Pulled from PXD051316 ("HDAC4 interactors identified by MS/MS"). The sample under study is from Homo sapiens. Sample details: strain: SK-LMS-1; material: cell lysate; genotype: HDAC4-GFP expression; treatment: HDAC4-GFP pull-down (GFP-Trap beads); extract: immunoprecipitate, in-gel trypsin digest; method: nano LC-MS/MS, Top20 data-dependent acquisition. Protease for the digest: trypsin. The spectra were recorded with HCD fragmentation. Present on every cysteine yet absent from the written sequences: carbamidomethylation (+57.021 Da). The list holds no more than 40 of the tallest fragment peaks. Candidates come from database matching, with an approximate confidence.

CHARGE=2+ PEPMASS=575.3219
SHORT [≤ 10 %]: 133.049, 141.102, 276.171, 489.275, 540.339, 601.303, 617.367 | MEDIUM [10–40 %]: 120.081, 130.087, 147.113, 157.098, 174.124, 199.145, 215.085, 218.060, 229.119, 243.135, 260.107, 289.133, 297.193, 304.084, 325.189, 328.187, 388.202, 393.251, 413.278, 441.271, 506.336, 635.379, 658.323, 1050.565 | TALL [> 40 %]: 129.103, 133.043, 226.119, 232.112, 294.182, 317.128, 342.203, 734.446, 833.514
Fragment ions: 147.113: y1 +K, 294.182: y2 +F, 393.251: y3 +V, 506.336: y4 +L, 635.379: y5 +E, 734.446: y6 +V, 833.514: y7 +V, 1050.565: y9 +GC, 157.098: b2 +VG, 317.128: b3 +C, 130.087: y1-NH3, 276.171: y2-H2O, 617.367: y5-H2O, 129.103: a2, 289.133: a3, 199.145: internal VV, 218.060: internal GC, 229.119: internal VE, 232.112: internal CV-CO, 243.135: internal EL, 260.107: internal CV, 328.187: internal VVE, 342.203: internal VEL, 441.271: internal VVEL, 489.275: internal ELVF, 120.081: immonium F, 133.043: immonium C(cam)
Possible sequences:
1. VGCVVELVFK [99%]
Modifications: only the fixed ones; Intensity explained: 84%; Backbone bonds with an ion: 9 of 9; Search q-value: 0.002; Neutral mass: 1148.629 Da; Peptide ends: one end was not made by the enzyme